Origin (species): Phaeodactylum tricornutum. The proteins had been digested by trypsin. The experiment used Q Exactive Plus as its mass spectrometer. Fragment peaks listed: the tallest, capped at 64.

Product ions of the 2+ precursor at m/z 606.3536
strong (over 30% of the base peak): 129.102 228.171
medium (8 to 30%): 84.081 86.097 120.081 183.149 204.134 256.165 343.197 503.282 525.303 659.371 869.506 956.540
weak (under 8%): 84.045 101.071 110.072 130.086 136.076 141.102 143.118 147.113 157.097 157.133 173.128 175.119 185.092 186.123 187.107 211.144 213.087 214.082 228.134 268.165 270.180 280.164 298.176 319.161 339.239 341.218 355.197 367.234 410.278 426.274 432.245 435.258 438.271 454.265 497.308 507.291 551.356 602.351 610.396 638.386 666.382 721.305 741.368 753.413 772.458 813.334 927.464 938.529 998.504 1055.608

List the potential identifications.
(cam)-VVSPLGVAIDGK
Confidence in the match: high, 90%

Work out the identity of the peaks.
[(84.081, "immonium K-NH3"), (86.097, "immonium L/I"), (129.102, "a1"), (130.086, "y1-NH3"), (147.113, "y1"), (157.097, "b1"), (183.149, "internal PL-CO"), (185.092, "internal SP"), (186.123, "y2-H2O"), (187.107, "y2-NH3"), (204.134, "y2"), (211.144, "internal PL"), (228.134, "internal GVA"), (228.171, "a2"), (256.165, "b2"), (268.165, "internal PLG"), (270.180, "internal LGV"), (280.164, "internal SPL-H2O"), (298.176, "internal SPL"), (319.161, "y3"), (341.218, "internal LGVA"), (343.197, "b3"), (355.197, "internal SPLG"), (367.234, "internal PLGV"), (432.245, "y4"), (435.258, "y9++"), (438.271, "internal PLGVA"), (503.282, "y5"), (551.356, "internal PLGVAI"), (602.351, "y6"), (659.371, "y7"), (772.458, "y8"), (869.506, "y9"), (938.529, "y10-H2O"), (956.540, "y10"), (1055.608, "y11")]

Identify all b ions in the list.
b1, b2 and b3.

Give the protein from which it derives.
ATP synthase subunit alpha, chloroplastic (atpA, A0T0F1), residues 108 to 119.